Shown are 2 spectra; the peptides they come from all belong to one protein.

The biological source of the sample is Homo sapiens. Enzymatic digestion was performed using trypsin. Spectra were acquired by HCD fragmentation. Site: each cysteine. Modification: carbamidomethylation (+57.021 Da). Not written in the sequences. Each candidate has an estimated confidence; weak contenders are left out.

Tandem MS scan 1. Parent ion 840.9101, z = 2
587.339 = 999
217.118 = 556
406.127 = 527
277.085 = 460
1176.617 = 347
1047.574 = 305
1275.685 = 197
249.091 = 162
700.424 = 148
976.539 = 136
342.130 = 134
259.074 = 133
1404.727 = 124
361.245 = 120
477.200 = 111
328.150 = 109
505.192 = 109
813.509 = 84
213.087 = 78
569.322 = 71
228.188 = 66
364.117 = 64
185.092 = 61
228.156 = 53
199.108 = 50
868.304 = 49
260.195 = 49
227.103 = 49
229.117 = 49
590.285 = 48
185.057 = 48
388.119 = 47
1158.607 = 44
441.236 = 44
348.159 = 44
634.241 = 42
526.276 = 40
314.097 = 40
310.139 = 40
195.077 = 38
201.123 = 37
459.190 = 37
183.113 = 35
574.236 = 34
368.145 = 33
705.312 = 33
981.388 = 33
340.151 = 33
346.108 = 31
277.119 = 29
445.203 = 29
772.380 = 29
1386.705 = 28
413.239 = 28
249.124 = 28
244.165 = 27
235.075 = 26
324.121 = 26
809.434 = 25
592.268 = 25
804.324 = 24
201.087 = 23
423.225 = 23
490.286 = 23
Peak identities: internal-PE-CO = 199.11; internal-EA = 201.09; internal-EV-CO = 201.12; b2-CH4SO = 213.09; internal-PE = 227.10; internal-EV = 229.12; internal-AM(diox) = 235.08; a2 = 249.09; b2-H2O = 259.07; y2 = 260.20; b2 = 277.09; internal-M(diox)L = 277.12; internal-PET-H2O = 310.14; internal-PET = 328.15; b3-CH4SO = 342.13; internal-EAM(diox)-H2O = 346.11; internal-AM(diox)L = 348.16; y3 = 361.25; internal-EAM(diox) = 364.12; b3-H2O = 388.12; b3 = 406.13; internal-LPET = 441.24; a4 = 477.20; y4 = 490.29; b4 = 505.19; y5 = 587.34; b5 = 634.24; y6 = 700.42; y7 = 813.51; b7 = 868.30; y8 = 976.54; b8 = 981.39; y9 = 1047.57; y10-H2O = 1158.61; y10 = 1176.62; y11 = 1275.69; y12-H2O = 1386.71; y12 = 1404.73
Proposed peptides: {"M(ox)EEVEAM(diox)LLPETLK": "90%"}

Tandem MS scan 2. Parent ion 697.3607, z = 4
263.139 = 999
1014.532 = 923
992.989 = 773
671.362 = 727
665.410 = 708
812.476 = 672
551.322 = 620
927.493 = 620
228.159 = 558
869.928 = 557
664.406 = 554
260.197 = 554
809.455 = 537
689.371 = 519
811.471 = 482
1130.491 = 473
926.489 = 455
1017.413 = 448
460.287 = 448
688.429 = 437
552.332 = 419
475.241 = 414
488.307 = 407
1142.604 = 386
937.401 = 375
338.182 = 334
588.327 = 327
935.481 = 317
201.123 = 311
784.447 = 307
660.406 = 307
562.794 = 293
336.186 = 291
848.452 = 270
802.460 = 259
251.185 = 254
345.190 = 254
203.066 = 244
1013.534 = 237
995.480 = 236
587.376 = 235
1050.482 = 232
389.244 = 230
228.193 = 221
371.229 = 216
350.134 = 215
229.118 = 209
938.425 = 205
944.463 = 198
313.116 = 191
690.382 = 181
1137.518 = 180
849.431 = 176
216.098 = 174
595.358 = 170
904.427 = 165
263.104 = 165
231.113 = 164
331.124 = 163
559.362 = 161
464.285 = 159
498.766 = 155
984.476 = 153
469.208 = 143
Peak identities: b2 = 201.12; b4-H2O 2+ = 229.12; y2 = 260.20; b6-H2O 2+ = 336.19; b3 = 338.18; b6 2+ = 345.19; y3-H2O = 371.23; y3 = 389.24; b4 = 475.24; y4 = 488.31; y5 = 587.38; b5 = 588.33; b6-H2O = 671.36; y6 = 688.43; b6 = 689.37; b7-H2O = 784.45; b7 = 802.46; y7 = 848.45; b14 2+ = 869.93; b15 2+ = 926.49; y8 = 935.48; y15 2+ = 944.46; y16-NH3 2+ = 984.48; y16 2+ = 992.99
Proposed peptides: {"SLHHLTIPYFRDEELSCTVVELK": "99%"}

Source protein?
Alpha-1-antichymotrypsin (SERPINA3, P01011).

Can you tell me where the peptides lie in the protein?
SLHHLTIPYFRDEELSCTVVELK (245-267), MEEVEAMLLPETLK (284-297).

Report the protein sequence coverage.
37 of 423 residues covered (9%).